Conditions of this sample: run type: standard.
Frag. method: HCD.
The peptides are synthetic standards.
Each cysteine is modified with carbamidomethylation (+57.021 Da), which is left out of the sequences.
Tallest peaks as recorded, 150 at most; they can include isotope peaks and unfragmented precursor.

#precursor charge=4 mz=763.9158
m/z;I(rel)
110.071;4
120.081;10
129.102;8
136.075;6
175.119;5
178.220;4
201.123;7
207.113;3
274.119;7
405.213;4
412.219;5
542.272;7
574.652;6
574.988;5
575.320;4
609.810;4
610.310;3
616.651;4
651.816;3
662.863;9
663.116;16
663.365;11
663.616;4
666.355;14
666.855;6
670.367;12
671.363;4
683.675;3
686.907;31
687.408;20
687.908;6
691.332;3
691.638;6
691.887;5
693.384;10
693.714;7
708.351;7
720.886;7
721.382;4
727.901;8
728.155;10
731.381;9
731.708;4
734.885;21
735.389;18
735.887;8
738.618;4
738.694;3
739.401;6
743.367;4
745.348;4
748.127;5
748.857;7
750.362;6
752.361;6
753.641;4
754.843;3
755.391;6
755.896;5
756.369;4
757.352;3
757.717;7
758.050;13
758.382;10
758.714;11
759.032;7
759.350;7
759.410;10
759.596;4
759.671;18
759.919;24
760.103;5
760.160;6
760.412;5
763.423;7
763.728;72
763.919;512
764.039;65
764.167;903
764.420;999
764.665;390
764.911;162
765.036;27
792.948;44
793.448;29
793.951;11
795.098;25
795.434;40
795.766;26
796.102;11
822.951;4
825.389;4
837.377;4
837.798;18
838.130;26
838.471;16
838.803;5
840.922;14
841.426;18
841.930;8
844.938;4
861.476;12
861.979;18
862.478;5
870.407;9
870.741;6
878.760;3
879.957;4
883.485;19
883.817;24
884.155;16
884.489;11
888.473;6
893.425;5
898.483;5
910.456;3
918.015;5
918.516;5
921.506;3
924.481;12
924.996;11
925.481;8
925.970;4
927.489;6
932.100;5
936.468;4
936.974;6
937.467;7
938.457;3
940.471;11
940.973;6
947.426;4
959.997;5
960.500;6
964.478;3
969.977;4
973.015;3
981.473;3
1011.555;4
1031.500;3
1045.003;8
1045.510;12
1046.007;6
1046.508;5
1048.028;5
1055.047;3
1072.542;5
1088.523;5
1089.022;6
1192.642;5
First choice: GSFIHKPAHGWLHPDARVLGPGVSYVVR
Est. probability: 0.90
Molecular formula: C142H214N42O34
Calculated monoisotopic mass: 3051.6308 Da
Error: +1.1 ppm
Backbone bonds with an ion: 10 of 27
Peaks accounted for: 110.071 (immonium H); 120.081 (immonium F); 136.075 (immonium Y); 175.119 (y1); 274.119 (b3-18); 405.213 (b4); 542.272 (b5); 574.652 (y16^3); 574.988 (y16^3 isotope); 575.320 (y16^3 2nd isotope); 609.810 (b11^2); 610.310 (b11^2 isotope); 666.355 (b12^2); 666.855 (b12^2 isotope); 670.367 (b6); 686.907 (y13^2); 687.408 (y13^2 isotope); 687.908 (y13^2 2nd isotope); 693.384 (y19^3); 693.714 (y19^3 isotope); 727.901 (y26^4); 728.155 (y26^4 isotope); 734.885 (b13^2); 735.389 (b13^2 isotope); 735.887 (b13^2 2nd isotope); 759.410 (precursor-18^4); 763.919 (precursor^4); 764.167 (precursor^4 isotope); 764.420 (precursor^4 2nd isotope); 764.665 (precursor^4 3rd isotope); 792.948 (y15^2); 793.448 (y15^2 isotope); 793.951 (y15^2 2nd isotope); 795.098 (y22^3); 795.434 (y22^3 isotope); 795.766 (y22^3 2nd isotope); 796.102 (y22^3 3rd isotope); 837.798 (y23^3); 838.130 (y23^3 isotope); 838.471 (y23^3 2nd isotope); 838.803 (y23^3 3rd isotope); 840.922 (b15^2); 841.426 (b15^2 isotope); 841.930 (b15^2 2nd isotope); 861.476 (y16^2); 861.979 (y16^2 isotope); 862.478 (y16^2 2nd isotope); 883.485 (y24^3); 883.817 (y24^3 isotope); 884.155 (y24^3 2nd isotope); 884.489 (y24^3 3rd isotope); 918.015 (y17^2); 918.516 (y17^2 isotope)